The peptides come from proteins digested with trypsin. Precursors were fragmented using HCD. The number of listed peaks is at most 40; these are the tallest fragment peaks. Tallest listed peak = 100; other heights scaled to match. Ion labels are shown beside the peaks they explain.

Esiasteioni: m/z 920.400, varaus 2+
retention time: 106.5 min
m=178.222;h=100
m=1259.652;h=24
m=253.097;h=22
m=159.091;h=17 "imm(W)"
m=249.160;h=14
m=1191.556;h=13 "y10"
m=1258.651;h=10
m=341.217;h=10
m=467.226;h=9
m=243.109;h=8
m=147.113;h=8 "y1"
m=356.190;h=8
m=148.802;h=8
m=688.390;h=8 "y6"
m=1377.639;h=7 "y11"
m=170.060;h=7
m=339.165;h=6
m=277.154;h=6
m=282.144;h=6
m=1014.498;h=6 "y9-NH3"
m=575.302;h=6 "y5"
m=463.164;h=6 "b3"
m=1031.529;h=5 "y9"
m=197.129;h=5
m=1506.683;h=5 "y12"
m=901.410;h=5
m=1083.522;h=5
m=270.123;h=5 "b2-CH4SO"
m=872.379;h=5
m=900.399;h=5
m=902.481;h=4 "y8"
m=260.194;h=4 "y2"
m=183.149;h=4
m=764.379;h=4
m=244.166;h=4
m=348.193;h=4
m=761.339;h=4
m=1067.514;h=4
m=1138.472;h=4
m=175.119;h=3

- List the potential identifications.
  WM(+15.99)EWC(+57.02)EDVLADEIK 99%

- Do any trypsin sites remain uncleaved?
  No missed sites.